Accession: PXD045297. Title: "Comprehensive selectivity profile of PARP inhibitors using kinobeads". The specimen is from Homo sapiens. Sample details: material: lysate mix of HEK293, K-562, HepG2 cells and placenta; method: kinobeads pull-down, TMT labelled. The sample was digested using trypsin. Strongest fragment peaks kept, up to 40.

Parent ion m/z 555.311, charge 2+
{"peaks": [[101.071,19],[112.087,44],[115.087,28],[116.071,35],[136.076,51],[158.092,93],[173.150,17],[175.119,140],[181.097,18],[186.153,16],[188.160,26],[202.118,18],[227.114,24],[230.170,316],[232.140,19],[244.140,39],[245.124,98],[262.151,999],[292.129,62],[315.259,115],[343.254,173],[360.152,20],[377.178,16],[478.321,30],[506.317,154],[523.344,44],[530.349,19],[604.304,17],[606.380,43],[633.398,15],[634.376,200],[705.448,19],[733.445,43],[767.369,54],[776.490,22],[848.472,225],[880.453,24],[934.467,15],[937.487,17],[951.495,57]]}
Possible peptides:
1. (tmt)-LYQVDSR (99%)
Modifications: a TMT 6/10/11-plex tag on the N-terminus
Chemical formula: C46[13C]4H81N12[15N]O15
Calculated monoisotopic mass: 1108.6080 Da
Intensity explained: 88%
Bond coverage: 6 of 6
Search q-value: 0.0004
Species: Homo sapiens
Neutral mass: 1108.607 Da
Specificity: one end was not made by the enzyme
Residues the ladder does not order: none
Matched peaks: 101.071 (imm. Q), 112.087 (imm. R-NH3), 136.076 (imm. Y), 158.092 (y1-NH3), 175.119 (y1), 230.170 (intact tag), 244.140 (y2-H2O), 245.124 (y2-NH3), 262.151 (y2), 292.129 (internal YQ), 315.259 (a1), 343.254 (b1), 360.152 (y3-NH3), 377.178 (y3), 478.321 (a2), 506.317 (b2), 604.304 (y5), 606.380 (a3), 634.376 (b3), 705.448 (a4), 733.445 (b4), 767.369 (y6), 848.472 (b5)